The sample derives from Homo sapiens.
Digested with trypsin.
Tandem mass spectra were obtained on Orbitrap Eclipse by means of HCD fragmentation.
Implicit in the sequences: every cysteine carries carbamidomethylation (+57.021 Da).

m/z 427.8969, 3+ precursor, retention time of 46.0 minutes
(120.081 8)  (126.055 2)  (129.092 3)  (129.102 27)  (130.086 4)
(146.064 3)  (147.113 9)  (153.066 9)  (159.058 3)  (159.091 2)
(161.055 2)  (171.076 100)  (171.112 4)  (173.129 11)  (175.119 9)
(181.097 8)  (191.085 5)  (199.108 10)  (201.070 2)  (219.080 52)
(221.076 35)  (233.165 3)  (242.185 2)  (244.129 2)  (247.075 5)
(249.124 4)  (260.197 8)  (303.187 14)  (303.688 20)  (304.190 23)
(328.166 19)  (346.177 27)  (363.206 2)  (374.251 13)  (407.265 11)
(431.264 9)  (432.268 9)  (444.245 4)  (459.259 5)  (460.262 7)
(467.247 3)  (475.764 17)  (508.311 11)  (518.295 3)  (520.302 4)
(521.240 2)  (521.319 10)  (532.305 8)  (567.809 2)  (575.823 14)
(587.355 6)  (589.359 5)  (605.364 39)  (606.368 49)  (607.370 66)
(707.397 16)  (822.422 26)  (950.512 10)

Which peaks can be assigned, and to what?
175.119 y1 +R
374.251 y3 +AK
521.319 y4 +F
707.397 y5 +W
822.422 y6 +D
950.512 y7 +K
475.764 y7++
532.305 y8++ +L
575.823 y9++ +S
219.080 b2 +MS
460.262 b4 +LK
467.247 y7-NH3++
201.070 b2-H2O
191.085 a2
444.245 internal SLKD
120.081 imm F
159.091 imm W

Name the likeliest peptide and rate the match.
MSLKDWFAKR 99%

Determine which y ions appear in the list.
y1, y3, y4, y5, y6, y7, y8 and y9.